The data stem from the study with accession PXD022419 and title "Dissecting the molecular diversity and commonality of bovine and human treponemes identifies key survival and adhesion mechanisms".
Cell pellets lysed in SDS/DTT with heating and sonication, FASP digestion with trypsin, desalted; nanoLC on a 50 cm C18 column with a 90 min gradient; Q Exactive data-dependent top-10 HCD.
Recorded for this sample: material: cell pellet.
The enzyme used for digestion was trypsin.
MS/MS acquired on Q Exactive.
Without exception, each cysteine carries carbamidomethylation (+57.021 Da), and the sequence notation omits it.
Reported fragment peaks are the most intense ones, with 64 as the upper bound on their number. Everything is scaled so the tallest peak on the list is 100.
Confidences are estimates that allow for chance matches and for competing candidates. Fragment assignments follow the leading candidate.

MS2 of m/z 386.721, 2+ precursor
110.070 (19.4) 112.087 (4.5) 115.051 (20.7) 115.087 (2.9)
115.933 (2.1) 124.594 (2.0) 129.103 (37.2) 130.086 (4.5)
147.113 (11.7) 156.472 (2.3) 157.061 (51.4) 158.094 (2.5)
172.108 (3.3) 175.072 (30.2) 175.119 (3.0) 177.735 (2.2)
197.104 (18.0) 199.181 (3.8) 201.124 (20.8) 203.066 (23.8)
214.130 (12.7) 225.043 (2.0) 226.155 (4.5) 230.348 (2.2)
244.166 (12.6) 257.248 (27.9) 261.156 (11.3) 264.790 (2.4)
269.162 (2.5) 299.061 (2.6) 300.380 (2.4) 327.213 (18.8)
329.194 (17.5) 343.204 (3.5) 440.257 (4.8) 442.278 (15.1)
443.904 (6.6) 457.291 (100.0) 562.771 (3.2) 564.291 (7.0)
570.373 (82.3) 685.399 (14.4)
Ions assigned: y1 at 147.11, y2 at 244.17, y4 at 457.29, y5 at 570.37, y6 at 685.40, y6^2+ at 343.20, b2 at 203.07, y1-H2O at 129.10, y1-NH3 at 130.09, y2-H2O at 226.16, y4-NH3 at 440.26, a2 at 175.07, int GR at 214.13, int LGR at 327.21, immonium R-NH3 at 112.09
Putative peptide: SDLGRPK [secure, 99%]
Modified residues: none | Molecular formula: C32H57N11O11 | Monoisotopic mass: 771.4239 Da | Cleavages seen: 5 of 6 | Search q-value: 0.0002 | Protein: Phosphonopyruvate decarboxylase (aepY, A0AAE6M8U1) | Precursor neutral mass: 771.427 Da